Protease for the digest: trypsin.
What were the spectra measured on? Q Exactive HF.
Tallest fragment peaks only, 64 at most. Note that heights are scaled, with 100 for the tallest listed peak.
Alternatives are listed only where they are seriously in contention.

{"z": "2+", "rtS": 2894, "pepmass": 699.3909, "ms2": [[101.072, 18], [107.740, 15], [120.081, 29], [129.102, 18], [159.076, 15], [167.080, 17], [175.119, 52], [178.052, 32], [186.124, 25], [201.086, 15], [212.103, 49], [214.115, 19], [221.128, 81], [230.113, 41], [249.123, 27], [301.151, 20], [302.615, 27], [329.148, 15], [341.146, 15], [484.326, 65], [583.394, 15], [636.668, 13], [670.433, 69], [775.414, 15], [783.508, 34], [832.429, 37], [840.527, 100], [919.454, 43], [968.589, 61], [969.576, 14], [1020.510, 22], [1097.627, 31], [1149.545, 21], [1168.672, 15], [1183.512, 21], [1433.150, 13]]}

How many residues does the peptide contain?
14 amino acid residues.

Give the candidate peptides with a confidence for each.
1. ASAAEQGLSVPIVR - confident

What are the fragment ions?
101.07 = immonium Q, 159.08 = b2, 175.12 = y1, 201.09 = internal AE, 212.10 = b3-H2O, 230.11 = b3, 301.15 = b4, 329.15 = internal AEQ, 484.33 = y4, 583.39 = y5, 670.43 = y6, 783.51 = y7, 840.53 = y8, 968.59 = y9, 1097.63 = y10, 1168.67 = y11

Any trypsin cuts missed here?
There are none.

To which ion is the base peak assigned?
m/z 840.527 = y8; the last 8 residues (GLSVPIVR), charge 1+.

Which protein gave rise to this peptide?
Eisosome protein 1 (ASPBRDRAFT_45014, A0A1L9UGF9), residues 825 to 838.